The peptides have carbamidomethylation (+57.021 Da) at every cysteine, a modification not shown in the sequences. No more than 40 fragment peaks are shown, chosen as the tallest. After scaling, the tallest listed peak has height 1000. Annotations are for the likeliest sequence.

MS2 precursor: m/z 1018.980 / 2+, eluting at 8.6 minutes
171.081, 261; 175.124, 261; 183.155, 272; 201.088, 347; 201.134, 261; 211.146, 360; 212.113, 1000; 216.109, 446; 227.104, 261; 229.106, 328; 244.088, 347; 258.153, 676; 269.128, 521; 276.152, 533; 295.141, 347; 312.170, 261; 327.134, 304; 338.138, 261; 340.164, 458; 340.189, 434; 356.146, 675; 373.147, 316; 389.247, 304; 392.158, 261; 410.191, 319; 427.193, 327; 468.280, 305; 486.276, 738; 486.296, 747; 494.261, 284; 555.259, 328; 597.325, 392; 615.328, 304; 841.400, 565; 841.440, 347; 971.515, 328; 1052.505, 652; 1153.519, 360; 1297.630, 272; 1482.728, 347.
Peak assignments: y4 = 486.30, y2-H2O = 258.15, int PEE = 356.15, y9 = 1052.51, y2 = 276.15, int PNG = 269.13, int PNGA = 340.16, int EPL = 340.19, y5-H2O = 597.33, b3-H2O = 295.14, y7 = 841.44, y13 = 1482.73, b6 = 555.26, b4 = 427.19, y4-H2O = 468.28, y3 = 389.25, y5 = 615.33, int PEE-H2O = 338.14
Candidates, best first:
#1 TNPNGASLETPNPEEPLEK, probability 90%
Modified residues: none
Monoisotopic mass: 2035.9698 Da
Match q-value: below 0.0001
Precursor neutral mass: 2035.945 Da

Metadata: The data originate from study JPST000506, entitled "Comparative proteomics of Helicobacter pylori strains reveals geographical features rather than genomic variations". Experimental condition: organism: Helicobacter pylori. Digestion protease: trypsin.